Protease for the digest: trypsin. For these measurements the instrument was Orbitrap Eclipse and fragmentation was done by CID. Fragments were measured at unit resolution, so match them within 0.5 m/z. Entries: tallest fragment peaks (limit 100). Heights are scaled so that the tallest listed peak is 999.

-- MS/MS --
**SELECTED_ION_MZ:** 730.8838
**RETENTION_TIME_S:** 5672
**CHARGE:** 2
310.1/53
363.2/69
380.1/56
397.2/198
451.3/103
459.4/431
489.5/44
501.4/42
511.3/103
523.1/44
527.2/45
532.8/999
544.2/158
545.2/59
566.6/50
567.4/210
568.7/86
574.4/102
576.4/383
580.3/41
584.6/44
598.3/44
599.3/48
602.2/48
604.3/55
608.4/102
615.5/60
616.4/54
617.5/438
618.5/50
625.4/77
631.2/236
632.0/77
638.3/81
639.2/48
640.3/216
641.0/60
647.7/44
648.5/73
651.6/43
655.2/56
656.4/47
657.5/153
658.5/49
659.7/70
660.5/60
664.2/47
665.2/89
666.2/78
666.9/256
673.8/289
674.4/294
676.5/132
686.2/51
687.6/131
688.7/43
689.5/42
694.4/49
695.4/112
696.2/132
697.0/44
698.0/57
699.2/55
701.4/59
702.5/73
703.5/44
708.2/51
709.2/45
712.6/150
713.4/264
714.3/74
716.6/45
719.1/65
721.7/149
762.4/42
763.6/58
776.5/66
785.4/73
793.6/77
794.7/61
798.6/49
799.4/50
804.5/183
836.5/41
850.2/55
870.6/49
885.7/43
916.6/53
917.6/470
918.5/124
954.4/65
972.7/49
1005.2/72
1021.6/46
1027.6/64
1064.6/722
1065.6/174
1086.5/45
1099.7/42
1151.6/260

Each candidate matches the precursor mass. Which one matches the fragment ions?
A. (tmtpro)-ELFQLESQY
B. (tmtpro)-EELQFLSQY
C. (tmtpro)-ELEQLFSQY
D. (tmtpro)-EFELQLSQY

(tmtpro)-ELEQLFSQY, listed as C.

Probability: 99%
Fragment ions: 1064.6 [b6], 917.6 [b5], 1151.6 [b7], 397.2 [y3], 804.5 [b4], 1065.6 [b6 iso1], 544.2 [y4], 721.7 [p-H2O 2+], 676.5 [b3], 918.5 [b5 iso1], 785.4 [y6], 1027.6 [y8], 545.2 [y4 iso1], 380.1 [y3-NH3], 310.1 [y2], 527.2 [y4-NH3]